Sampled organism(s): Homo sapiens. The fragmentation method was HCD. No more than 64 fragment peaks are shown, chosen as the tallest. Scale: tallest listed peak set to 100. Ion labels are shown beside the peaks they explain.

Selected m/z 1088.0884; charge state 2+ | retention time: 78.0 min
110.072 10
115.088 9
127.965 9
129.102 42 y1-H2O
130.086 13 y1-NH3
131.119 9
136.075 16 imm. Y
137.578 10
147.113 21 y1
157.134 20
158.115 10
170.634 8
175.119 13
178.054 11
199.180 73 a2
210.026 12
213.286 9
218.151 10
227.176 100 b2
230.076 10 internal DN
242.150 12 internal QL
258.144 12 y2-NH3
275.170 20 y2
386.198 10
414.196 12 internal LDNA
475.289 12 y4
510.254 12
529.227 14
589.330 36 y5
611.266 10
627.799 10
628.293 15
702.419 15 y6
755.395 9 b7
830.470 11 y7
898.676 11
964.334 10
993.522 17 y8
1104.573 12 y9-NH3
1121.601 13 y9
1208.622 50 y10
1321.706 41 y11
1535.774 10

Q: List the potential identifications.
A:
  IILDNADVLSQYQLNSIQK, confident

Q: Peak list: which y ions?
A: y1, y2, y4, y5, y6, y7, y8, y9, y10 and y11.

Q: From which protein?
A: Protein mono-ADP-ribosyltransferase PARP4 (PARP4, Q9UKK3), residues 48 to 66.

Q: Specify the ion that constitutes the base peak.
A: Peak at m/z 227.176, assigned b2: the first 2 residues (II), charge 1+.

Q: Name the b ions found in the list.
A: b2 and b7.